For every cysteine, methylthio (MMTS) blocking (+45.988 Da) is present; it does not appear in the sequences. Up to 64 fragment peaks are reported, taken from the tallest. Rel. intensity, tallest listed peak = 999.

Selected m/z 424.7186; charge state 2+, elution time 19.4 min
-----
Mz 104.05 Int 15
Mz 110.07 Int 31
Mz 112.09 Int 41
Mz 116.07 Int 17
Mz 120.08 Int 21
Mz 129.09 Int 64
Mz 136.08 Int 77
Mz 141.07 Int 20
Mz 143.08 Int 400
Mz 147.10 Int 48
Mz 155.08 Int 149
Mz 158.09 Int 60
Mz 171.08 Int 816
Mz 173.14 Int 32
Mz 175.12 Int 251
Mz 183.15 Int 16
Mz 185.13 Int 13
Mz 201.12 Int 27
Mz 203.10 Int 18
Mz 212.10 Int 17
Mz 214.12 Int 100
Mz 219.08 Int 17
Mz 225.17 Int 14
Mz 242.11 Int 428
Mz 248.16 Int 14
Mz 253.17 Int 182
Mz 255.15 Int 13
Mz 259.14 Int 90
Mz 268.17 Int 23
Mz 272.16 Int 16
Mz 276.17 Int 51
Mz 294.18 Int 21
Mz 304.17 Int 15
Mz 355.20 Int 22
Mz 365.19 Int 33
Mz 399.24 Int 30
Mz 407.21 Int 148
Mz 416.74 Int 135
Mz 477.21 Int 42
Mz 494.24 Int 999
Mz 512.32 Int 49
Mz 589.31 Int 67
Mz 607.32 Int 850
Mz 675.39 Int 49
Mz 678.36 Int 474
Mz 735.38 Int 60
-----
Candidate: [Delta:H(2)C(2)]-SGALSMTR (fairly confident)
Error: +0.5 ppm; Explained intensity: 82%; Bond coverage: 7 of 7; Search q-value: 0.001; Neutral mass: 847.423 Da; Residues the ladder does not order: none
Annotation:
| m/z | ion |
|---|---|
| 104.05 | immonium M |
| 112.09 | immonium R-NH3 |
| 143.08 | a2 |
| 158.09 | y1-NH3 |
| 171.08 | b2 |
| 175.12 | y1 |
| 185.13 | int AL |
| 201.12 | int LS |
| 214.12 | a3 |
| 219.08 | int SM |
| 242.11 | b3 |
| 259.14 | y2-NH3 |
| 272.16 | int ALS |
| 276.17 | y2 |
| 304.17 | y5^2 |
| 355.20 | b4 |
| 407.21 | y3 |
| 477.21 | y4-NH3 |
| 494.24 | y4 |
| 589.31 | y5-H2O |
| 607.32 | y5 |
| 678.36 | y6 |
| 735.38 | y7 |

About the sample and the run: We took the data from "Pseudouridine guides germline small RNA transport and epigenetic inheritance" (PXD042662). In terms of species, the sample is from Arabidopsis thaliana. Anti-GFP magnetic bead co-IP from GFP-NHP2 or Col-0 tissue; in-solution trypsin digestion (TCEP, MMTS); Evosep One 88 min gradient on C18 column; Orbitrap Exploris 480, positive mode DDA, HCD. The sample: extract: anti-GFP immunoprecipitation. Proteolysis: trypsin. What were the spectra measured on? Orbitrap Exploris 480.